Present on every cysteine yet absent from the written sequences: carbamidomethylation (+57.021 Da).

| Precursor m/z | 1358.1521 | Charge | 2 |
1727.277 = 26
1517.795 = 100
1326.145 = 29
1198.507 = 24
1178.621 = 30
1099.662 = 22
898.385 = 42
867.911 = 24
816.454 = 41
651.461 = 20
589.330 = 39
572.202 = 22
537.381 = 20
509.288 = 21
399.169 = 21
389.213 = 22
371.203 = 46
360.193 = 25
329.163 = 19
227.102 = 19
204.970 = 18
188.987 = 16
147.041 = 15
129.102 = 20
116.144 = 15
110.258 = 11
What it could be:
  TKFPSMEETM(ox)PEIYAQLNSIQNK - very low, 30%
  TKFPSM(ox)EETMPEIYAQLNSIQNK - very low, 30%
  other - low, 40%
The site of the modification is ambiguous.
Precursor neutral mass: 2714.290 Da
Fragment ions for the leading candidate:
389.21 y3
589.33 y5
816.45 y7
1178.62 y10
1517.80 y13
1198.51 b10
129.10 y1-H2O
371.20 y3-H2O
360.19 b3-NH3
1326.15 precursor-CH4SO^2

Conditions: The sample analysed here came from Prevotella intermedia ATCC 25611 = DSM 20706. Recorded for this sample: strain: ATCC 25611; medium: brain-heart infusion and tryptic soy broth with hemin, vitamin K and cysteine; time: 24 h growth. enzyme=trypsin. For these measurements the instrument was Orbitrap Fusion Lumos.